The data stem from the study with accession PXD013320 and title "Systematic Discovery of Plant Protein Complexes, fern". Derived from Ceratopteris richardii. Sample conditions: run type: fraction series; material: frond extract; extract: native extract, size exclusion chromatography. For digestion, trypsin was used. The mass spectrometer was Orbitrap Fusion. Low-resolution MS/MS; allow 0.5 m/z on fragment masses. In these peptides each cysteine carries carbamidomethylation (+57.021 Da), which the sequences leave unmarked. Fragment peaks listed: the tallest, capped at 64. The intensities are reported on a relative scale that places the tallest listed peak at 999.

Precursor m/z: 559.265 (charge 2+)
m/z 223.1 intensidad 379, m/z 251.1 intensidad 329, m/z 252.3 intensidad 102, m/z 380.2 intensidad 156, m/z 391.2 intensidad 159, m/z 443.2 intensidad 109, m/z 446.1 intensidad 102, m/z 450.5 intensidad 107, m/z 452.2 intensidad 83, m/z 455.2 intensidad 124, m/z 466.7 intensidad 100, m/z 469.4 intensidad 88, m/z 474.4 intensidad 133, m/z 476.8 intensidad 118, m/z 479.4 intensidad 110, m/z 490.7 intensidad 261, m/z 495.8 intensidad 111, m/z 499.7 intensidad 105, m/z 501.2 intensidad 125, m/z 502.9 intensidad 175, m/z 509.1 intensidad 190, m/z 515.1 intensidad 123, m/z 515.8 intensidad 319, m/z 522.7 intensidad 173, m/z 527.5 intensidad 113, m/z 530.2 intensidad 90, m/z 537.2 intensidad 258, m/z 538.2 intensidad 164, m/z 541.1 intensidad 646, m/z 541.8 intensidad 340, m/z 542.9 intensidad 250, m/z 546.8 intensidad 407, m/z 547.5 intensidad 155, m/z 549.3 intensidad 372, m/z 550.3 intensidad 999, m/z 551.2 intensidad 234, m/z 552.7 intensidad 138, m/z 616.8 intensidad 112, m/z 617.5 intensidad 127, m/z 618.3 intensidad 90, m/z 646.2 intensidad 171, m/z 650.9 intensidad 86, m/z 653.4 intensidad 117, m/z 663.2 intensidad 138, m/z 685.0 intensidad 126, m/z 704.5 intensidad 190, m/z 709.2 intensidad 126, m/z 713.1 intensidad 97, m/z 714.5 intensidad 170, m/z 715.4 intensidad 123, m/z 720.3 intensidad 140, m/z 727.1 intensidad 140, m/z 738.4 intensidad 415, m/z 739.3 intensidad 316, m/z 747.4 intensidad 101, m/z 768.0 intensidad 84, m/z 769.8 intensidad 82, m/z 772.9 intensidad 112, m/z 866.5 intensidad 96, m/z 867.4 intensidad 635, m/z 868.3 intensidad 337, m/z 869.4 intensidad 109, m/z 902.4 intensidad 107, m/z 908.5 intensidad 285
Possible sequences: {"SYESIM(ox)FPK": 0.99}
Modified residues: oxidation on M6 | Monoisotopic mass: 1116.5161 Da | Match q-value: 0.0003 | Protein's organism: Ceratopteris richardii | Neutral mass: 1116.515 Da | Order taken from the database: S4-M6, F7-K9
Peaks accounted for:
ion	m/z
y3 +FPK	391.2
y6 +SIM(ox)	738.4
y7 +E	867.4
y8²⁺ +Y	515.8
b2 +SY	251.1
b3 +E	380.2
y6-H2O	720.3
a2	223.1
precursor-H2O²⁺	550.3
y7+i	868.3